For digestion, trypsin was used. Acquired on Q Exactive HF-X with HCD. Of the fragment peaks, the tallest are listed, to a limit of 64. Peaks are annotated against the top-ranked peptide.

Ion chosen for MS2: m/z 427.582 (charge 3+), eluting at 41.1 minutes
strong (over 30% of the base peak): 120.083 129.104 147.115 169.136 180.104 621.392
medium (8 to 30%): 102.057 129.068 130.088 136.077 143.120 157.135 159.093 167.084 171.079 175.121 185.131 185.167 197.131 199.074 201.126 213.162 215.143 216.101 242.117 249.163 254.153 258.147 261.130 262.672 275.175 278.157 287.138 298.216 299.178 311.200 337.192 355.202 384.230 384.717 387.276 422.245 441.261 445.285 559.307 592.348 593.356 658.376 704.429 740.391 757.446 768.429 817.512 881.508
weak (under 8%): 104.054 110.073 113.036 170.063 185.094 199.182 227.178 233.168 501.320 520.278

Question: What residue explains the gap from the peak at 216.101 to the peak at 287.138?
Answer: For a gap of 71.037, the match is alanine (A), with residue mass 71.037.

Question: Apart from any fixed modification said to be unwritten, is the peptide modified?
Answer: Yes. Modification entry: oxidation on M6.

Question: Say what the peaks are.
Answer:
imm. M	104.05
imm. H	110.07
y1	175.12
b2-NH3	199.07
b2	216.10
y4(2+)	262.67
b3	287.14
int(AIL)	298.22
int(NAI)	299.18
y5(2+)	311.20
y6(2+)	384.72
y3	387.28
y7(2+)	441.26
y5	621.39
y6-CH4SO	704.43
y6	768.43
y7-CH4SO	817.51
y7	881.51

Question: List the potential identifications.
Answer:
#1 TNAILM(ox)PHVIR | high

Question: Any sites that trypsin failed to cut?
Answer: Count: 0.

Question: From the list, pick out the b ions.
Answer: b2 and b3.

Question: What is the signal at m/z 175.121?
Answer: Peak at m/z 175.121, assigned y1: the last residue (R), charge 1+.